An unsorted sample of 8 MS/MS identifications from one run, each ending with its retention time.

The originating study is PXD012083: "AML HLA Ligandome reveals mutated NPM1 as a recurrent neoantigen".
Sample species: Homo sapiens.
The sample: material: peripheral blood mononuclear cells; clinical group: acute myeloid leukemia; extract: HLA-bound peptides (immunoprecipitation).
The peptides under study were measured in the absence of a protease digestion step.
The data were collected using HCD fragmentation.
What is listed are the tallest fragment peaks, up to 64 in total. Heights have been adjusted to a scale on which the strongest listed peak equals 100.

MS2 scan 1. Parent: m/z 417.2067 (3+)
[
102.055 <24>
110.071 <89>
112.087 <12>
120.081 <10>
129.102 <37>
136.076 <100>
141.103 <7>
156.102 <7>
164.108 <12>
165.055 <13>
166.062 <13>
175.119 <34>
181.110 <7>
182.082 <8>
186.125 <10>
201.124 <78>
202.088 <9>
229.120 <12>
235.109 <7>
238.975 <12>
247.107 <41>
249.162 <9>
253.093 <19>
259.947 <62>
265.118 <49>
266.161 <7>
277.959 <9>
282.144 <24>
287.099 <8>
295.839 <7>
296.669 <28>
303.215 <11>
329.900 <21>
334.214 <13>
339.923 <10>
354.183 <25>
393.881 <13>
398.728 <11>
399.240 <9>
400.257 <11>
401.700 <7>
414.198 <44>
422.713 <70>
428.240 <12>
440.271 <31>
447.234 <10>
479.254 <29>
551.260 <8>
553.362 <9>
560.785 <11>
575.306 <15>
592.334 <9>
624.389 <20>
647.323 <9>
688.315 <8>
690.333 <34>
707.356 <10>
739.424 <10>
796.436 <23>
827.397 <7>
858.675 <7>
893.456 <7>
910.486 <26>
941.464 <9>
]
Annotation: y1 (175.119), y4 (592.334), y4++ (296.669), y5 (707.356), y5++ (354.183), y6++ (422.713), y6+++ (282.144), y7++ (479.254), y8++ (560.785), y3-NH3 (428.240), y4-NH3 (575.306), y5-NH3 (690.333), y6-NH3 (827.397), y6-NH3++ (414.198), a1 (102.055), a2 (265.118), HD internal (253.093), imm H (110.071), imm R-NH3 (112.087), imm F (120.081), imm Y (136.076)
Possible sequences:
1. EYIHDFNRR [99%]
Probable second peptide in the scan: DIINGDAIHKR (3+), giving b2 (229.120), y2 (303.215), y3 (440.271), y6 (739.424), y7 (796.436), y8 (910.486)
RT (min): 53.8

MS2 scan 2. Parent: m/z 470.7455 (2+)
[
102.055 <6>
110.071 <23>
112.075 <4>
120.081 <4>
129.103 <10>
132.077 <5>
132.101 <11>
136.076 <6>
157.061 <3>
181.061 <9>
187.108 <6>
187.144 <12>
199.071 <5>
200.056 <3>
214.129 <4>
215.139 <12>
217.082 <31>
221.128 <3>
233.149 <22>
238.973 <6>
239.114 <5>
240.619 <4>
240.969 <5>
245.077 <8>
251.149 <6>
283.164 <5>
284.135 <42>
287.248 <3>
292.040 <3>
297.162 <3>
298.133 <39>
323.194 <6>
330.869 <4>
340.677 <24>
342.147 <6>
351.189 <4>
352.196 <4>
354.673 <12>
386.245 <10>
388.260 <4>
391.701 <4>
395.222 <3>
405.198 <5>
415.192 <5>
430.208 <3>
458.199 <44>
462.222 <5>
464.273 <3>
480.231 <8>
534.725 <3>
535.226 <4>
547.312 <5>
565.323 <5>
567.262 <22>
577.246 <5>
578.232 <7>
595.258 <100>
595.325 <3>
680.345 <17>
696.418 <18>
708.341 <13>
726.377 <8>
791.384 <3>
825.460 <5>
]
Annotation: y1 (132.101), y2 (233.149), y6 (696.418), y7 (825.460), b2 (245.077), b4 (458.199), b5 (595.258), b5++ (298.133), b6 (708.341), b6++ (354.673), b7++ (405.198), y2-H2O (215.139), b5-H2O (577.246), b5-NH3 (578.232), b7-H2O (791.384), a2 (217.082), a4 (430.208), a5 (567.262), a6 (680.345), GR internal (214.129), HL internal (251.149), GRH internal (351.189), HLT internal (352.196), GRHL internal (464.273), EGRH internal (480.231), imm E (102.055), imm H (110.071)
Possible sequences:
1. DEGRHLTL [99%]
RT (min): 62.1

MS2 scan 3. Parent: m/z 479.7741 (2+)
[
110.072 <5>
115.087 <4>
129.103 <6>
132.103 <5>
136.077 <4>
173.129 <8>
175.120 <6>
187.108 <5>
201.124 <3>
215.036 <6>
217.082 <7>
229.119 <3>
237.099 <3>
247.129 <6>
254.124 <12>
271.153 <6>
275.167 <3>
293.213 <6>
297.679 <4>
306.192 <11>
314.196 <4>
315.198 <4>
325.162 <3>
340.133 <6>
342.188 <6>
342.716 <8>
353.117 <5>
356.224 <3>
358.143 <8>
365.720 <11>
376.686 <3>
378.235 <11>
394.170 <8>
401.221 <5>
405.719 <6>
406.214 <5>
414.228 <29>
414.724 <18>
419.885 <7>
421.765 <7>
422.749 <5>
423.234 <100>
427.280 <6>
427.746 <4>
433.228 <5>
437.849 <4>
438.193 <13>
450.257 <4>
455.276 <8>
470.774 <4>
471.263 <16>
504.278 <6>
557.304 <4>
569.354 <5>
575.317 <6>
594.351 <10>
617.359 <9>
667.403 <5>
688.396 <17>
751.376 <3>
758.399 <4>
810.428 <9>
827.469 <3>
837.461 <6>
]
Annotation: y1 (132.103), y2 (247.129), y4 (504.278), y5 (617.359), y6 (688.396), y7++ (422.749), b2 (271.153), b3 (342.188), b4 (455.276), b5++ (306.192), b7++ (414.228), y2-H2O (229.119), y7-NH3 (827.469), b2-NH3 (254.124), b3-NH3 (325.162), b5-NH3 (594.351), b5-NH3++ (297.679), b7-NH3 (810.428), b7-NH3++ (405.719), a3 (314.196), a4 (427.280), precursor-H2O++ (470.774), precursor-NH3++ (471.263)
Possible sequences:
1. NRALRTDL [99%]
RT (min): 50.1

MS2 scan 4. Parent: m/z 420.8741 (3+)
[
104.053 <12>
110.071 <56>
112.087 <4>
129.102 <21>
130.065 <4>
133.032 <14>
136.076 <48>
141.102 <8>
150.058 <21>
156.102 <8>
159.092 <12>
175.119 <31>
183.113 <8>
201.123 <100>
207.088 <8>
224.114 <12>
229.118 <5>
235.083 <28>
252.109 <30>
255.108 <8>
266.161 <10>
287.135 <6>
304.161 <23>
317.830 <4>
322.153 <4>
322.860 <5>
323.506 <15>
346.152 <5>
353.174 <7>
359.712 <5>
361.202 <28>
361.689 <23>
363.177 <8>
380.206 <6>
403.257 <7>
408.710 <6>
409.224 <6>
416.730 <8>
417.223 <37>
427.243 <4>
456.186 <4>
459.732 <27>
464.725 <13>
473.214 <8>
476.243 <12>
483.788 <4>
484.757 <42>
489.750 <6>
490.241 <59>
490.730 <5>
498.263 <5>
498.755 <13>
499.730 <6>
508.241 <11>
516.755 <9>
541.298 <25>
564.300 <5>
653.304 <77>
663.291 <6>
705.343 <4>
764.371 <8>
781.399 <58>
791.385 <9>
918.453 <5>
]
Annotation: y1 (175.119), y2 (304.161), y3 (490.241), y4 (653.304), y5 (781.399), y6 (918.453), y6++ (459.732), y7++ (516.755), b2 (229.118), y2-NH3 (287.135), y3-NH3 (473.214), y5-NH3 (764.371), y7-NH3++ (508.241), a2 (201.123), NH-CO internal (224.114), NH internal (252.109), HK internal (266.161), NHK internal (380.206), imm H (110.071), imm R-NH3 (112.087), imm Y (136.076), imm W (159.092)
Possible sequences:
1. DLNHKYWER [99%]
RT (min): 60.9

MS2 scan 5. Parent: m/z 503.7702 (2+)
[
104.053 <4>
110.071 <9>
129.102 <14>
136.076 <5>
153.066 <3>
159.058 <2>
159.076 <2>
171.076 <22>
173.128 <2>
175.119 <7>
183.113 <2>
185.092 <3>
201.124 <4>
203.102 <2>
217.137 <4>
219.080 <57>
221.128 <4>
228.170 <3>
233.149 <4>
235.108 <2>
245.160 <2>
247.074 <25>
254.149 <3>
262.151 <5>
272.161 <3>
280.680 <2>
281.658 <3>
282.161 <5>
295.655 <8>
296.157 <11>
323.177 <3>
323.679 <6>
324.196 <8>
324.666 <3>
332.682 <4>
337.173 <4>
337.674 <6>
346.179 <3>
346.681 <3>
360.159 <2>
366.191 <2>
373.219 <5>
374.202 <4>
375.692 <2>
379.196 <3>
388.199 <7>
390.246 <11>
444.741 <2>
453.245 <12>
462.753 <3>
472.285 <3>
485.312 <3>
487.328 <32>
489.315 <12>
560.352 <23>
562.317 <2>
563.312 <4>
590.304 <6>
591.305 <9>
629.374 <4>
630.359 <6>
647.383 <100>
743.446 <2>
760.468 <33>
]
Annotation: y1 (175.119), y2 (262.151), y3 (390.246), y4 (489.315), y4++ (245.160), y5 (560.352), y5++ (280.680), y6 (647.383), y6++ (324.196), y7 (760.468), b2 (247.074), b3 (360.159), y3-NH3 (373.219), y4-NH3 (472.285), y6-H2O (629.374), y6-NH3 (630.359), y7-NH3 (743.446), a2 (219.080), SA internal (159.076), IS-CO internal (173.128), IS-H2O internal (183.113), IS internal (201.124), VK internal (228.170), ISA-H2O internal (254.149), ISA internal (272.161), imm M (104.053)
Possible sequences:
1. DMISAVKSR [99%]
RT (min): 61.0

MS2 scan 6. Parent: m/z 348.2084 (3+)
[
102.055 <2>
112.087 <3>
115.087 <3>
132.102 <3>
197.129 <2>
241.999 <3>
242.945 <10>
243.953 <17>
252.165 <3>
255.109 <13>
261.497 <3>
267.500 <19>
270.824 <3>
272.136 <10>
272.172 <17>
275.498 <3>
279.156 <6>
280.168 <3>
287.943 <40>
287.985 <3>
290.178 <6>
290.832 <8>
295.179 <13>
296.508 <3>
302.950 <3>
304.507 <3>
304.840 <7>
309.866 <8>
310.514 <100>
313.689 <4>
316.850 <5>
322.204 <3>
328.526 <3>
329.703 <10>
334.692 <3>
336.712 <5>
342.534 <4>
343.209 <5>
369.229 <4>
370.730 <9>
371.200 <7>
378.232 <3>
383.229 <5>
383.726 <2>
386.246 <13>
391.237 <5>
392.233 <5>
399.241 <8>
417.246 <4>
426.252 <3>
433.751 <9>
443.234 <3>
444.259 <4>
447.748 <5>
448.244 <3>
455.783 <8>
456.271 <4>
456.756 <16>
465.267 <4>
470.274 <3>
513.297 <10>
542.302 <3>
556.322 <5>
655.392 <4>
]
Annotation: y1 (132.102), y3 (417.246), y5++ (336.712), y6++ (386.246), y7+++ (309.866), b2 (272.136), b3 (371.200), b4 (470.274), b5++ (313.689), y3-H2O (399.241), y4-NH3 (556.322), y5-NH3 (655.392), y7-NH3++ (455.783), b2-NH3 (255.109), b6-NH3++ (383.229), b7-NH3++ (447.748), a3 (343.209), precursor-NH3+++ (342.534), imm E (102.055), imm R-NH3 (112.087)
Possible sequences:
1. DRVVRREI [98%]
RT (min): 32.5

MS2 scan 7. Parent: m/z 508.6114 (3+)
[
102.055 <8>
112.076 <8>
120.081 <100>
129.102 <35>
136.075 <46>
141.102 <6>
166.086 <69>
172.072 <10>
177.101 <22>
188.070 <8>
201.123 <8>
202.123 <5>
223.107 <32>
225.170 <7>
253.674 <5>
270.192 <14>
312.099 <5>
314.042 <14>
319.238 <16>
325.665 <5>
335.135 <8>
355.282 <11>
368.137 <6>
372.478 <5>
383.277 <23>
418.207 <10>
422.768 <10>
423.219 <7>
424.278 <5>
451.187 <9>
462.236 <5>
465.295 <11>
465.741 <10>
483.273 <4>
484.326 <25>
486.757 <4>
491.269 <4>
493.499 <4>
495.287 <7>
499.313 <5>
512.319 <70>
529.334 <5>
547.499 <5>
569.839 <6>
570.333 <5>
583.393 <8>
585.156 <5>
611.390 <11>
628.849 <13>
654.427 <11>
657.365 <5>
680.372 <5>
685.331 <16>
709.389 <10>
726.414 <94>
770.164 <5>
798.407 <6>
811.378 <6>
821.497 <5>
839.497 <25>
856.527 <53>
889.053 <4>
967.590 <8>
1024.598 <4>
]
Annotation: y1 (166.086), y2 (223.107), y6 (685.331), y7 (798.407), b2 (270.192), b3 (383.277), b4 (512.319), b5 (611.390), b6 (726.414), b7 (839.497), b8 (967.590), b4-NH3 (495.287), b6-NH3 (709.389), a3 (355.282), a4 (484.326), a5 (583.393), NG internal (172.072), NGY internal (335.135), imm E (102.055), imm F (120.081), imm Y (136.075)
Possible sequences:
1. RLLEVDLKNGYGF [99%]
RT (min): 137.0

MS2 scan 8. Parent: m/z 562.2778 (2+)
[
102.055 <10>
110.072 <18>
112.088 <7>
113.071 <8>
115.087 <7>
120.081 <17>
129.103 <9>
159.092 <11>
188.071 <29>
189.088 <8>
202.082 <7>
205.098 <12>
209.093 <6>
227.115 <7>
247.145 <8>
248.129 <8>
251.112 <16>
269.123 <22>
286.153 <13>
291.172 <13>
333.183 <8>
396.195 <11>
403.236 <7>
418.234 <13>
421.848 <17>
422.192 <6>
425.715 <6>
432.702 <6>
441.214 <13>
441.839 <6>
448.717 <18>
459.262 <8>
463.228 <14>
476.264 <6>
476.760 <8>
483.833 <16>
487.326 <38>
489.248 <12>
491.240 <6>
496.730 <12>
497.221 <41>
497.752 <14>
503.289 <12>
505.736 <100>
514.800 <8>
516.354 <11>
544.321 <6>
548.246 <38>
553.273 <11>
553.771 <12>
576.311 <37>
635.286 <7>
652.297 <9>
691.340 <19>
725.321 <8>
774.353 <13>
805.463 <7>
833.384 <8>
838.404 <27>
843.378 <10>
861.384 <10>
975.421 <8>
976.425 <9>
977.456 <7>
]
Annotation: y3 (333.183), y5 (576.311), y6 (691.340), y7 (838.404), y8++ (497.752), b2 (286.153), b4 (548.246), b5 (635.286), b6++ (396.195), b8++ (496.730), y8-NH3++ (489.248), b2-NH3 (269.123), b6-NH3 (774.353), b7-NH3 (861.384), b8-NH3 (975.421), a1 (102.055), precursor-H2O++ (553.273), precursor-NH3++ (553.771), imm R-NH3 (112.088), imm F (120.081), b8-NH3 isotope (976.425)
Possible sequences:
1. ERFDSRSNL [99%]
RT (min): 53.1